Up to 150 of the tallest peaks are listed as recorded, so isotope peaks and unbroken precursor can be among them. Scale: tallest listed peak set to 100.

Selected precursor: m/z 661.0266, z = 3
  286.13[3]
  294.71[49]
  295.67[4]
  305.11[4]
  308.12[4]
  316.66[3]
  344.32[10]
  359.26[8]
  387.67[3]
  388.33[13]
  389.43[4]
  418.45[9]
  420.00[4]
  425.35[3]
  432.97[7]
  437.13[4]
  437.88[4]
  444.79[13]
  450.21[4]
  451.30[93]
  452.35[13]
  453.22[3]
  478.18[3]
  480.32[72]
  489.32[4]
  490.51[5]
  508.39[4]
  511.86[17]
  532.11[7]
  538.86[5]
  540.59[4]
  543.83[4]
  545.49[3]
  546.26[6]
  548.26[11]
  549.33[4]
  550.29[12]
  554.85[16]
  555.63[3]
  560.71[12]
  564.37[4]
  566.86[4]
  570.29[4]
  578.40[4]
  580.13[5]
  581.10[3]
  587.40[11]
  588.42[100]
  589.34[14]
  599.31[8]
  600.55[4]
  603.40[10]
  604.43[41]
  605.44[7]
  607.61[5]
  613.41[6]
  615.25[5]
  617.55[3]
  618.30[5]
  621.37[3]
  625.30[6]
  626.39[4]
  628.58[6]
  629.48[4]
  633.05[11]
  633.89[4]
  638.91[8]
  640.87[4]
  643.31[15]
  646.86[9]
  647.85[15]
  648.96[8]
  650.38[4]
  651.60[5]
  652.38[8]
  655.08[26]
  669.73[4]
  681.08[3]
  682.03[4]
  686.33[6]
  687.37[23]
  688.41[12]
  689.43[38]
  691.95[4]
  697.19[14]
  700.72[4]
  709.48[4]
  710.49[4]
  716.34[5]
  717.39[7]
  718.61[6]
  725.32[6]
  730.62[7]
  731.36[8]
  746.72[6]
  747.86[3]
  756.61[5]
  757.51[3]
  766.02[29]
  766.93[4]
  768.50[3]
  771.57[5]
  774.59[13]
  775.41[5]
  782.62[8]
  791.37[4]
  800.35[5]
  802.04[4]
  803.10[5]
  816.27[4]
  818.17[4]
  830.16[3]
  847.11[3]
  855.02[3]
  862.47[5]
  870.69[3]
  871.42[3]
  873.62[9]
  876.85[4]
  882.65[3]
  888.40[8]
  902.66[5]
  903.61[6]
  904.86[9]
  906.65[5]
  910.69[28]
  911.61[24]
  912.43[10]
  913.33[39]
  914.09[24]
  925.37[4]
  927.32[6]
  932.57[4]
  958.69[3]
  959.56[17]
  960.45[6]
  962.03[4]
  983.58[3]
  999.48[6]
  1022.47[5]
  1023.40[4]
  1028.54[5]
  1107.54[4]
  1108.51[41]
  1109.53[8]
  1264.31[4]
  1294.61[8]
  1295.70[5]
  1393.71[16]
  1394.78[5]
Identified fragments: y1 +K[TMTpro] (451.30), y2 +H (588.42), y2^2 (294.71), y3 +V (687.37), y3^2 (344.32), y4 +W (873.62), y5 +C[Methylthio] (1022.47), y5^2 (511.86), y8^2 +GNA (633.05), y9^2 +L (689.43), b1 +[TMTpro]-I (418.45), b2 +A (489.32), b4 +DL (717.39), b5 +G (774.59), b6^2 +N (444.79), b7 +A (959.56), b7^2 (480.32), b8 +C[Methylthio] (1108.51), b8^2 (554.85), b9 +W (1294.61), b9^2 (647.85), b10 +V (1393.71), b11^2 +H (766.02), b9-H2O^2 (638.91), b3 or y7^2 (604.43), parent-H2O^3 (655.08), y1+i (452.35), y2+i (589.34), y3+i (688.41), b5+i (775.41), b7+i (960.45), y5+i (1023.40), b8+i (1109.53), b9+i (1295.70), b10+i (1394.78)
Candidate: [TMTpro]-IADLGNAC[Methylthio]WVHK[TMTpro] [99%]
PTMs: a TMTpro tag on the N-terminus, methylthio (MMTS) blocking on C8 and a TMTpro tag on K12
Formula: C76[13C]14H143N19[15N]4O22S2
Mass error: +0.5 ppm
Share of listed intensity explained: 52%
Bond coverage: 11 of 11
Measured neutral mass: 1980.058 Da

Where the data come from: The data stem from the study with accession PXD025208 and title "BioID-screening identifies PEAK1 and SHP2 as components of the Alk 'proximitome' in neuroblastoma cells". Sample from Homo sapiens. The sample: strain: neuroblastoma cell line expressing inducible ALK-BirA*; material: cells; extract: streptavidin pull-down of biotinylated proteins. Proteolysis was carried out with trypsin. These are CID spectra acquired on Orbitrap Fusion Lumos. Fragment masses are of low resolution, good to about 0.5 m/z.